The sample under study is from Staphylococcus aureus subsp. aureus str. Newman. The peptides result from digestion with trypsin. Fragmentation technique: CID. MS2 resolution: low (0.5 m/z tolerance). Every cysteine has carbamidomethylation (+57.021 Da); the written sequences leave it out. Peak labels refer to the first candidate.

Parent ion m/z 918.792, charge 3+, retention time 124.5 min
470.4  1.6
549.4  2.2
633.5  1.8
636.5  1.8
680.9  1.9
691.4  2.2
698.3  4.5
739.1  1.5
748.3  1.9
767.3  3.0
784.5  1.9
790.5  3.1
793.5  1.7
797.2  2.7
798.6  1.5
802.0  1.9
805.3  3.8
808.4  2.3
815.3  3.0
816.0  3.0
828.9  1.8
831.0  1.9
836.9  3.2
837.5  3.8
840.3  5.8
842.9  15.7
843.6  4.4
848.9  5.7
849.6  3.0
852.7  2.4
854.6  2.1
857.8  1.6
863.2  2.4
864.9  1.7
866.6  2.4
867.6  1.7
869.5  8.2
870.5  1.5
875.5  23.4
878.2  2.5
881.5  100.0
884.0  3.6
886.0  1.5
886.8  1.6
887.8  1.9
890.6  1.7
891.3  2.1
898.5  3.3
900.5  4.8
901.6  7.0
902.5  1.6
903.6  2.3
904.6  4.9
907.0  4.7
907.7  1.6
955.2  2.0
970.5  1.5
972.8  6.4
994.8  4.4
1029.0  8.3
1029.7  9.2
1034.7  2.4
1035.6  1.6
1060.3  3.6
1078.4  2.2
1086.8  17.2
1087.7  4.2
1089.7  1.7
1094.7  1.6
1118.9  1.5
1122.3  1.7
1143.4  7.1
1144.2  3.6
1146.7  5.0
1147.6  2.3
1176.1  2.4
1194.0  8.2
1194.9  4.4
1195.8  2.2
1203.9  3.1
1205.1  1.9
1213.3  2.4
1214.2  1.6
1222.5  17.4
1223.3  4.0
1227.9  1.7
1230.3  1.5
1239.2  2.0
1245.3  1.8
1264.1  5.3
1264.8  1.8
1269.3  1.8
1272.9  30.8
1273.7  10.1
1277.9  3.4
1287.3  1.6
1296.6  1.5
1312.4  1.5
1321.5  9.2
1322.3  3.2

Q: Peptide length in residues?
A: The peptide is 24 residues long.

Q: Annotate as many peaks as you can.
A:
m/z 549.4: y5+
m/z 904.6: y8+
m/z 1146.7: y10+
m/z 1029.0: y17++
m/z 1086.8: y18++
m/z 1194.0: y20++
m/z 1272.9: y22++
m/z 1321.5: y23++
m/z 881.5: y23+++
m/z 698.3: b7+
m/z 842.9: y22-H2O+++
m/z 875.5: y23-H2O+++ or y23-NH3+++
m/z 1222.5: b11+ or y21++
m/z 1147.6: y10+ isotope

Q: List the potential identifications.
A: IPTGTIDITYFRDDIEHMSSLTTK
Estimated probability: 0.99

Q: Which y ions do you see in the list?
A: y5, y8, y10, y17, y18, y20, y22 and y23.